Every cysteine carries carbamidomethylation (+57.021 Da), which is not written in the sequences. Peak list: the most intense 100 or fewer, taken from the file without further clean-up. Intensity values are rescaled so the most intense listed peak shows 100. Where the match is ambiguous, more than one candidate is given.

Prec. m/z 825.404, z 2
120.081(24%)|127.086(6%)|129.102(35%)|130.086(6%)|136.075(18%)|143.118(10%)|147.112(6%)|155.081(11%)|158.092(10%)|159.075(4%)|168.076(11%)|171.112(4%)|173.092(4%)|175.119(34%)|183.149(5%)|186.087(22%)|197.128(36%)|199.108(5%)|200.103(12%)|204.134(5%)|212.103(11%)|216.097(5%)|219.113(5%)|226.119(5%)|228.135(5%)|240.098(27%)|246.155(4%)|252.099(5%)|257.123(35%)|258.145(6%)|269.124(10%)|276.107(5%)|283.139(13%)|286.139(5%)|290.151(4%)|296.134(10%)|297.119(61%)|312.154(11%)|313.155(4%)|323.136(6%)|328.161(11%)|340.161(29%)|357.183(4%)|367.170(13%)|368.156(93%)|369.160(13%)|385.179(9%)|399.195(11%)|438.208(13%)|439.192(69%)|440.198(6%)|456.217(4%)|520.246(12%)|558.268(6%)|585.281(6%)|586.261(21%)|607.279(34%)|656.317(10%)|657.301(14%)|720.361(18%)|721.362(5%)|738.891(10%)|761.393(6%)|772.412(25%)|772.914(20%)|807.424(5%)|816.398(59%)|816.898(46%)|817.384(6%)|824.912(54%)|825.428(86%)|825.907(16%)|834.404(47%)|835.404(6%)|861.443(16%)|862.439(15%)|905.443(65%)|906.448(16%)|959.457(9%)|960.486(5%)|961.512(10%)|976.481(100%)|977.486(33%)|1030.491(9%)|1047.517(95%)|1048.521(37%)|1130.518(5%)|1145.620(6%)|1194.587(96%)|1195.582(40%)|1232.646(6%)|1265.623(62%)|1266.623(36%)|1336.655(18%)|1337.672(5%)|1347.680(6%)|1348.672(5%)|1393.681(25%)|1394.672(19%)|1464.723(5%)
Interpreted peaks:
175.119: y1
520.246: y5
607.279: y6
720.361: y7
834.404: y8
905.443: y9
976.481: y10
1047.517: y11
1194.587: y12
1265.623: y13
1336.655: y14
1393.681: y15
1464.723: y16
186.087: b2
257.123: b3
385.179: b5
456.217: b6
816.398: b10
817.384: y8-NH3
959.457: y10-NH3
1030.491: y11-NH3
168.076: b2-H2O
240.098: b3-NH3
296.134: b4-H2O
297.119: b4-NH3
367.170: b5-H2O
368.156: b5-NH3
438.208: b6-H2O
439.192: b6-NH3
585.281: b7-H2O
586.261: b7-NH3
656.317: b8-H2O
657.301: b8-NH3
158.092: a2
200.103: internal-AGA
219.113: internal-AF
228.135: internal-NL
258.145: internal-LSG
290.151: internal-AAF
328.161: internal-AAAN
120.081: imm(F)
369.160: b5-NH3 M+1
440.198: b6-NH3 M+1
721.362: y7 M+1
835.404: y8 M+1
906.448: y9 M+1
977.486: y10 M+1
1048.521: y11 M+1
1195.582: y12 M+1
1266.623: y13 M+1
Best hit: QGAGAAFAAANLSGSNSR, probability 0.99
Calculated mass: 1648.7917 Da; Explained intensity: 68%; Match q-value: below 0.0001; Organism: Phaeodactylum tricornutum; Precursor neutral mass: 1648.793 Da; Residues the ladder does not order: Q1-G2, G14-S17

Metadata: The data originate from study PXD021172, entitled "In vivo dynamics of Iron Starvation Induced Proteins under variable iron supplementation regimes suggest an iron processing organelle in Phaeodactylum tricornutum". The sample material stems from Phaeodactylum tricornutum. Sample details: material: cells. Digestion of the proteins employed trypsin. Mass spectrometer: Q Exactive Plus.